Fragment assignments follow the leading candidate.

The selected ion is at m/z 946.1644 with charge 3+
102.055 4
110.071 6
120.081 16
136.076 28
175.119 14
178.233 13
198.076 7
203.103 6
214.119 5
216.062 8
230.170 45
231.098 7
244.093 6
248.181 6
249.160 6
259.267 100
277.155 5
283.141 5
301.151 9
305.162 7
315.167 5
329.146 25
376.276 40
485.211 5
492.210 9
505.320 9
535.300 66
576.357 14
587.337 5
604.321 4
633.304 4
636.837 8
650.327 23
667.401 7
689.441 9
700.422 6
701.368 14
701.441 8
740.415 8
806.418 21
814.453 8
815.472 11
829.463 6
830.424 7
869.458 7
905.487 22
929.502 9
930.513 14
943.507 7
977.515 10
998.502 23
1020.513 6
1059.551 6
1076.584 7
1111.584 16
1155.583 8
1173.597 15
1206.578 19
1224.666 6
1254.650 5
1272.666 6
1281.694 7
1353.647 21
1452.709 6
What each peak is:
- 175.12: y1
- 535.30: y5
- 231.10: b2
- 701.44: b4
- 930.51: b6
- 1059.55: b7
- 1173.60: b8
- 1272.67: b9
- 636.84: b9²⁺
- 305.16: y2-NH3
- 1155.58: b8-H2O
- 1254.65: b9-H2O
- 203.10: a2
- 214.12: int. GGV
- 587.34: int. K[+229.1629]ND
- 700.42: int. LK[+229.1629]ND
- 102.06: imm E
- 120.08: imm F
- 230.17: cleaved tag
Candidates:
1) TELK[+229.1629]NDENVLVFGEDVGVNGGVFR [90%]
Modifications: a TMT 6/10/11-plex tag on K4; Elemental formula: C122[13C]4H199N32[15N]O41; Calculated monoisotopic mass: 2835.4606 Da; Mass error: +3.8 ppm; Matched intensity: 30%; Cleavages seen: 8 of 23; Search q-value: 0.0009; Protein: Pyruvate dehydrogenase E1 component subunit beta (pdhB, P21882); Taxon: Bacillus subtilis; Precursor neutral mass: 2835.471 Da

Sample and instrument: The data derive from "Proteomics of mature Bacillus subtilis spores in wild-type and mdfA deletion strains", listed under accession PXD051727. The biological source of the sample is Bacillus subtilis PY79. Experimental condition: strain: PY79; material: mature spores; extract: high pH reversed-phase peptide fraction; fraction: 2. The sample was digested using trypsin. MS instrument: Orbitrap Fusion.